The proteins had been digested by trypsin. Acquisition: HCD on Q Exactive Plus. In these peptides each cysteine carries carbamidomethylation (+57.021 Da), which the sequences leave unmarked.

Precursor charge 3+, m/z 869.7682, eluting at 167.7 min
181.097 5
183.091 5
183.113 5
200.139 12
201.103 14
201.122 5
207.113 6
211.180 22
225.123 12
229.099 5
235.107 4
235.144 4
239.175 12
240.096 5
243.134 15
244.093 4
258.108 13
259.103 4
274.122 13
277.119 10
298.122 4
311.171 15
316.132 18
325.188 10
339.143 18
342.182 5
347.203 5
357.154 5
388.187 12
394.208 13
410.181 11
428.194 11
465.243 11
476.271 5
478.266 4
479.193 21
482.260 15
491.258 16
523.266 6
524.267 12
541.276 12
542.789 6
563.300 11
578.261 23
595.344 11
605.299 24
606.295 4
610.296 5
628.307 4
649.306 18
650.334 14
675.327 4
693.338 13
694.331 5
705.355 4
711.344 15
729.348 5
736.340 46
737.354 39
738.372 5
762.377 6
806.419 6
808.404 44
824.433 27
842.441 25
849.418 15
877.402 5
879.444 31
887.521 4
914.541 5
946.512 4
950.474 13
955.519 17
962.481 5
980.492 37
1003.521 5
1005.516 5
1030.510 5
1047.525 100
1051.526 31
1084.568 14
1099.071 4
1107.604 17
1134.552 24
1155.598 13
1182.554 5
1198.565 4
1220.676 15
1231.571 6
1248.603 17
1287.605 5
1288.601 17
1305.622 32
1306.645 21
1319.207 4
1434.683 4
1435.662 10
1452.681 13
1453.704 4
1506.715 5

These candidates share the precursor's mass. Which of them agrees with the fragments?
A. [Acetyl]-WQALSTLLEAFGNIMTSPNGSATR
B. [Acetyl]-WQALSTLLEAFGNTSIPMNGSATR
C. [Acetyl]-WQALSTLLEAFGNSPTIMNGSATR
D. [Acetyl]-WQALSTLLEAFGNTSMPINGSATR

Best fit: C

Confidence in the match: high
Peak identities: y(10) = 1047.53; y(7) = 736.34; y(13) = 1305.62; b(7)-H2O = 824.43; b(7) = 842.44; y(6) = 605.30; y(11) = 1134.55; b(2)-H2O = 339.14; y(13)-NH3 = 1288.60; y(12) = 1248.60; b(8) = 955.52; y(5) = 491.26; y(8) = 849.42; int(LE) = 243.13; b(6)-H2O = 711.34; b(9) = 1084.57; a(1) = 201.10; y(9) = 950.47; b(10) = 1155.60; y(14) = 1452.68; b(4) = 541.28; int(LE-H2O) = 225.12; y(10)++ = 524.27; b(3) = 428.19; b(3)-H2O = 410.18; y(14)-NH3 = 1435.66; b(4)-H2O = 523.27; y(12)-NH3 = 1231.57; y(15)++ = 762.38; int(LS-H2O) = 183.11; b(6) = 729.35; b(2) = 357.15; y(10)-NH3 = 1030.51; int(LS) = 201.12; b(5)-H2O = 610.30; b(1) = 229.10; y(3) = 347.20; y(15)-NH3 = 1506.72; y(13)-H2O = 1287.61; b(5) = 628.31; int(GNS) = 259.10; y(14)-H2O = 1434.68